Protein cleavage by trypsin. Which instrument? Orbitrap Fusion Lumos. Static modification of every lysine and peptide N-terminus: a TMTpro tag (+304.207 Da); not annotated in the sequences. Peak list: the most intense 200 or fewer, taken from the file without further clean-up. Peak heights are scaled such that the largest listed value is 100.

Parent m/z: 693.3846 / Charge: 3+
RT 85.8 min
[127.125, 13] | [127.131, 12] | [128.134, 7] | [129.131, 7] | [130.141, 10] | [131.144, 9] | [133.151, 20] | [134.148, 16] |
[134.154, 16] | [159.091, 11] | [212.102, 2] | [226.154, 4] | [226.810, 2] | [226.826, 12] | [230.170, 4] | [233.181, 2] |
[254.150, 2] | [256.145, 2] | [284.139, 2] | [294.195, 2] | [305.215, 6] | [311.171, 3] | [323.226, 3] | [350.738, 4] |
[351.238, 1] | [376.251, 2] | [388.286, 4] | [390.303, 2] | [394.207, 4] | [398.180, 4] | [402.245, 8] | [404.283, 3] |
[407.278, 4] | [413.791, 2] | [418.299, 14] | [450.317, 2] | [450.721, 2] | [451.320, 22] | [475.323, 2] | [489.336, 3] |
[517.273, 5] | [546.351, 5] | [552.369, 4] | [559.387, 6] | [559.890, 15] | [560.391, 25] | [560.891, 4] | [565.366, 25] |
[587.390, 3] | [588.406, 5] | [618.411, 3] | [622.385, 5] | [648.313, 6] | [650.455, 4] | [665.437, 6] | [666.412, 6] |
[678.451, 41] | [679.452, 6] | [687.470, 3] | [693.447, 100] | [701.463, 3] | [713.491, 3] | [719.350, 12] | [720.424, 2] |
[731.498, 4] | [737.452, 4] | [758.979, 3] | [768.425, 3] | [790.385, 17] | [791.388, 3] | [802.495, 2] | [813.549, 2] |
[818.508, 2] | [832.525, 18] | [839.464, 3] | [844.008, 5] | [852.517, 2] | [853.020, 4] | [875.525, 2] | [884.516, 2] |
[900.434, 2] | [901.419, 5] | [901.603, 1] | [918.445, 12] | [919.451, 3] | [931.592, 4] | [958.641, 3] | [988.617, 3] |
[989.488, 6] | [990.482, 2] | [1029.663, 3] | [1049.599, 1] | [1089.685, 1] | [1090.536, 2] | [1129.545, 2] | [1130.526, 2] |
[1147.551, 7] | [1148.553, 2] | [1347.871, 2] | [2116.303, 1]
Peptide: LFLPGVGTAQAAMDQVR
Confidence: 0.99
Chemical formula: C86[13C]7H153N23[15N]2O26S
Precursor mass error: +0.2 ppm
Explained intensity: 49%
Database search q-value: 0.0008
Stretches of unproven order: P4-G5, Q15-R17
Peak annotations: reporter (127.125); reporter (127.131); reporter (128.134); reporter (129.131); reporter (130.141); reporter (131.144); reporter (133.151); reporter (134.148); reporter (134.154); internal PGV (254.150); cleaved tag (305.215); internal PGVG (311.171); a1 (390.303); y3 (402.245); b1 (418.299); y8-18(2+) (450.721); y4 (517.273); b2 (565.366); y5 (648.313); a3 (650.455); b3 (678.451); b3 iso1 (679.452); y6 (719.350); y7 (790.385); y7 iso1 (791.388); b5 (832.525); y8-18 (900.434); y8-17 (901.419); y8 (918.445); y8 iso1 (919.451); b6 (931.592); b7 (988.617); y9 (989.488); y10 (1090.536); y11-18 (1129.545); y11-17 (1130.526); y11 (1147.551); y11 iso1 (1148.553)